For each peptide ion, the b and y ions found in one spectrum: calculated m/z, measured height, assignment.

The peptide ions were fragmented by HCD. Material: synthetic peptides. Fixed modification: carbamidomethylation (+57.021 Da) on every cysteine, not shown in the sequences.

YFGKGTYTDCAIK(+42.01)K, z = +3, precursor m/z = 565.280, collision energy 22
147.113; 60 (y1),
311.139; 150 (b2),
317.218; 100 (y2),
331.189; 80 (y5++),
388.702; 70 (y6++),
409.198; 20 (b7++),
430.302; 130 (y3),
439.226; 80 (y7++),
459.721; 60 (b8++),
496.255; 10 (b4),
501.340; 180 (y4),
517.235; 120 (b9++),
520.758; 20 (y8++),
553.277; 40 (b5),
597.250; 50 (b10++),
632.769; 30 (b11++),
654.325; 40 (b6),
661.370; 200 (y5),
663.840; 10 (y11++),
692.350; 1000 (y12++),
765.885; 420 (y13++),
774.364; 30 (b13++),
776.397; 190 (y6),
817.388; 80 (b7),
877.445; 70 (y7),
918.436; 40 (b8),
1033.463; 60 (b9),
1040.508; 10 (y8),
1198.577; 10 (y10),
1264.530; 10 (b11)

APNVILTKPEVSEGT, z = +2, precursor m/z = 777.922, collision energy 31
120.066; 90 (y1),
169.097; 190 (b2),
177.087; 90 (y2),
283.140; 490 (b3),
306.130; 30 (y3),
382.208; 1000 (b4),
393.162; 70 (y4),
492.230; 40 (y5),
495.293; 440 (b5),
532.311; 20 (b10++),
581.845; 10 (b11++),
608.377; 190 (b6),
689.882; 30 (b13++),
709.424; 100 (b7),
718.325; 510 (y7),
742.404; 60 (y14++),
846.420; 230 (y8),
947.468; 390 (y9),
1060.552; 560 (y10),
1063.615; 30 (b10),
1162.683; 80 (b11),
1173.636; 520 (y11),
1249.715; 40 (b12),
1272.705; 100 (y12),
1378.758; 30 (b13),
1386.747; 110 (y13)

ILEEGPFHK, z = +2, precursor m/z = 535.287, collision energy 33
147.113; 350 (y1),
227.175; 400 (b2),
284.172; 320 (y2),
293.161; 100 (y5++),
356.218; 60 (b3),
422.203; 30 (y7++),
431.240; 30 (y3),
478.745; 150 (y8++),
485.261; 30 (b4),
528.293; 160 (y4),
585.314; 470 (y5),
714.357; 400 (y6),
843.400; 1000 (y7),
956.484; 500 (y8)

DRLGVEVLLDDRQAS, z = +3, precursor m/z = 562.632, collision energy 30
106.050; 100 (y1),
177.087; 40 (y2),
272.135; 20 (b2),
335.680; 70 (b6++),
385.219; 140 (b3),
402.696; 50 (y7++),
441.756; 60 (b8++),
442.241; 50 (b4),
459.238; 20 (y8++),
461.247; 100 (y4),
541.309; 100 (b5),
576.274; 300 (y5),
670.352; 870 (b6),
691.301; 930 (y6),
755.405; 150 (b13++),
769.420; 1000 (b7),
790.923; 170 (b14++),
804.385; 770 (y7),
882.504; 460 (b8),
917.469; 210 (y8),
1016.537; 20 (y9),
1110.615; 20 (b10)

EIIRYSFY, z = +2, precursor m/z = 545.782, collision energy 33
182.081; 1000 (y1),
243.134; 90 (b2),
329.150; 200 (y2),
512.319; 90 (b4),
675.382; 30 (b5),
735.346; 250 (y5),
762.414; 340 (b6),
848.430; 850 (y6),
909.483; 380 (b7),
961.514; 40 (y7)

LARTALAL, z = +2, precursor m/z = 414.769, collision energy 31
132.102; 750 (y1),
185.128; 70 (b2),
203.139; 370 (y2),
257.161; 20 (b5++),
341.230; 60 (b3),
442.277; 30 (b4),
513.314; 520 (b5),
626.398; 1000 (b6),
644.409; 50 (y6),
697.436; 720 (b7),
715.446; 80 (y7)

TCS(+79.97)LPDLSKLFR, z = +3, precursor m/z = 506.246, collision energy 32
175.119; 110 (y1),
218.139; 30 (y3++),
262.086; 110 (b2),
282.187; 30 (y4++),
322.187; 80 (y2),
325.703; 70 (y5++),
382.245; 130 (y6++),
435.271; 190 (y3),
439.758; 60 (y7++),
488.285; 1000 (y8++),
544.827; 110 (y9++),
563.366; 120 (y4),
650.398; 250 (y5),
763.482; 110 (y6),
878.509; 160 (y7),
975.562; 330 (y8)

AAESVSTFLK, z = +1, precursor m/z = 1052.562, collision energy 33
143.081; 480 (b2),
147.113; 430 (y1),
260.197; 490 (y2),
272.124; 480 (b3),
359.156; 690 (b4),
407.265; 710 (y3),
458.225; 500 (b5),
508.313; 680 (y4),
545.257; 130 (b6),
595.345; 1000 (y5),
646.304; 170 (b7),
694.413; 160 (y6),
781.445; 190 (y7),
793.373; 70 (b8)

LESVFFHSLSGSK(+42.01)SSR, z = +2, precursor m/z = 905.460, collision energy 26
243.134; 270 (b2),
330.166; 80 (b3),
349.183; 60 (y3),
429.234; 60 (b4),
544.278; 230 (y10++),
576.303; 60 (b5),
617.812; 190 (y11++),
663.342; 90 (y6),
691.347; 440 (y12++),
740.881; 210 (y13++),
750.374; 380 (y7),
784.397; 850 (y14++),
860.430; 300 (b7),
863.458; 280 (y8),
947.462; 110 (b8),
950.490; 1000 (y9),
1060.546; 70 (b9),
1087.549; 910 (y10),
1234.617; 560 (y11),
1381.686; 370 (y12),
1567.786; 210 (y14)

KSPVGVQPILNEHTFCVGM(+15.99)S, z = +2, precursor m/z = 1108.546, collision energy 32
216.134; 220 (b2),
253.085; 130 (y2),
310.107; 220 (y3),
313.187; 90 (b3),
409.175; 180 (y4),
412.255; 500 (b4),
469.277; 130 (b5),
568.345; 580 (b6),
569.206; 350 (y5),
696.404; 1000 (b7),
700.388; 180 (b13++),
716.274; 170 (y6),
750.912; 340 (b14++),
817.322; 100 (y7),
824.446; 130 (b15++),
904.462; 470 (b16++),
953.996; 290 (b17++),
982.507; 250 (b18++),
1000.982; 250 (y18++),
1019.625; 190 (b10),
1083.423; 100 (y9),
1197.466; 170 (y10),
1262.710; 110 (b12),
1310.550; 130 (y11),
1399.769; 130 (b13),
1520.687; 280 (y13)

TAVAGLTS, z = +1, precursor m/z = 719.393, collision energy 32
173.092; 460 (b2),
207.098; 400 (y2),
272.160; 1000 (b3),
320.182; 50 (y3),
343.198; 660 (b4),
400.219; 490 (b5),
448.240; 70 (y5),
513.303; 220 (b6),
614.351; 100 (b7)

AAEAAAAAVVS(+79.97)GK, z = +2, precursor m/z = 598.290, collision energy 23
143.081; 390 (b2),
147.113; 120 (y1),
272.124; 590 (b3),
343.161; 480 (b4),
371.133; 250 (y3),
414.198; 490 (b5),
470.201; 190 (y4),
485.235; 530 (b6),
527.252; 120 (y11++),
556.273; 340 (b7),
569.269; 330 (y5),
627.310; 230 (b8),
640.307; 590 (y6),
711.344; 780 (y7),
782.381; 1000 (y8),
825.446; 160 (b10),
853.418; 790 (y9),
924.455; 550 (y10),
1053.498; 130 (y11)

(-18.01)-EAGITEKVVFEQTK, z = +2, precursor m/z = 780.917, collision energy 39
147.113; 560 (y1),
183.076; 190 (b2),
240.098; 170 (b3),
248.160; 810 (y2),
353.182; 530 (b4),
376.219; 210 (y3),
454.230; 1000 (b5),
489.785; 40 (y8++),
505.262; 380 (y4),
583.272; 130 (b6),
652.330; 690 (y5),
711.367; 100 (b7),
751.398; 530 (y6),
810.436; 720 (b8),
850.467; 420 (y7),
909.504; 280 (b9),
978.562; 200 (y8),
1056.572; 60 (b10),
1107.604; 130 (y9),
1208.652; 140 (y10)